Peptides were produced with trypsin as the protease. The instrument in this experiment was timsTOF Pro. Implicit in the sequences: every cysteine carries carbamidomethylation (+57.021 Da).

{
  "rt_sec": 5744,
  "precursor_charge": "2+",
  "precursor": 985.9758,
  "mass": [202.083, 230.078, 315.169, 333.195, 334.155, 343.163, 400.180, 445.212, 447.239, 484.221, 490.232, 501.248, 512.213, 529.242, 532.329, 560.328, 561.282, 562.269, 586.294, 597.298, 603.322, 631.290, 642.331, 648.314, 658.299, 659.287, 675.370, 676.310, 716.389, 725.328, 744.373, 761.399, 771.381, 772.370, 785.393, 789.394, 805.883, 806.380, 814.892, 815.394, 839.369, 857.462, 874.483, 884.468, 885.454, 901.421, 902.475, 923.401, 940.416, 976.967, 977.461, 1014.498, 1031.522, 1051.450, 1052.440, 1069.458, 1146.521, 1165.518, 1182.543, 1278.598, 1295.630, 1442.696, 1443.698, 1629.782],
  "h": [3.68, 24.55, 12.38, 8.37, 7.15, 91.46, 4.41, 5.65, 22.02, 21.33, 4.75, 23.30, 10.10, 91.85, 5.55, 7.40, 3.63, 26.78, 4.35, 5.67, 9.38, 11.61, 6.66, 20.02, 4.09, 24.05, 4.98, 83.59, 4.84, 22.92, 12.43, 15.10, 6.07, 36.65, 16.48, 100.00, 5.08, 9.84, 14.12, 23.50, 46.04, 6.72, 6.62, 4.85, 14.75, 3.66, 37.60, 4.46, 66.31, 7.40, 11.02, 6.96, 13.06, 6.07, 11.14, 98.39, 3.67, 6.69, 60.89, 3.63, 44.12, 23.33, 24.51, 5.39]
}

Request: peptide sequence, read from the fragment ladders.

For precursor m/z 985.9758 and charge 2+: neutral mass 1969.937 Da.

y series read C-terminus first; origin at water plus a proton (19.018):
y2 333.195: +314.177 = maybe K + W; order not shown
y3 447.239: +114.044 = N
y4 562.269: +115.030 = D
y5 725.328: +163.059 = Y
y6 839.369: +114.041 = N
y7 940.416: +101.047 = T
y8 1069.458: +129.042 = E
y9 1182.543: +113.085 = L/I
y10 1295.630: +113.087 = L/I
y11 1442.696: +147.066 = F
Intact peptide (MH+) less the final y ion: 528.25 = a gap that this step does not resolve

For the b series, read from the N-terminus and start from a proton (1.007):
b2 230.078: +229.071 = maybe D + N; order not shown
b3 343.163: +113.085 = L/I
b4 529.242: +186.079 = W
b5 676.310: +147.068 = F
b6 789.394: +113.084 = L/I
b7 902.475: +113.081 = L/I
b8 1031.522: +129.047 = E

These steps get as far as [229.071 Da]LWFLLETNYDN[314.177 Da], leaving the gaps open. I and L are not distinguished.

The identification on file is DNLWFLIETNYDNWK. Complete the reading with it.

- DN: calculated 229.070, observed 229.071
- WK: calculated 314.174, observed 314.177
Calculated mass 1969.921 Da; observed 1969.937 Da.

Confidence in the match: 99%
Marked peaks:
- 333.195: y(2)
- 447.239: y(3)
- 562.269: y(4)
- 725.328: y(5)
- 839.369: y(6)
- 940.416: y(7)
- 1069.458: y(8)
- 1182.543: y(9)
- 1295.630: y(10)
- 648.314: y(10)^2
- 1442.696: y(11)
- 814.892: y(12)^2
- 230.078: b(2)
- 343.163: b(3)
- 529.242: b(4)
- 676.310: b(5)
- 789.394: b(6)
- 902.475: b(7)
- 1031.522: b(8)
- 923.401: y(7)-NH3
- 1051.450: y(8)-H2O
- 1052.440: y(8)-NH3
- 1165.518: y(9)-NH3
- 1278.598: y(10)-NH3
- 805.883: y(12)-H2O^2
- 806.380: y(12)-NH3^2
- 512.213: b(4)-NH3
- 658.299: b(5)-H2O
- 659.287: b(5)-NH3
- 771.381: b(6)-H2O
- 772.370: b(6)-NH3
- 884.468: b(7)-H2O
- 885.454: b(7)-NH3
- 1014.498: b(8)-NH3
- 202.083: a(2)
- 315.169: a(3)
- 501.248: a(4)
- 761.399: a(6)
- 874.483: a(7)
- 976.967: precursor-H2O^2
- 977.461: precursor-NH3^2
- 334.155: int. WF
- 560.328: int. LWFL
- 561.282: int. NLWF
- 815.394: y(12)^2 M+1
- 1443.698: y(11) M+1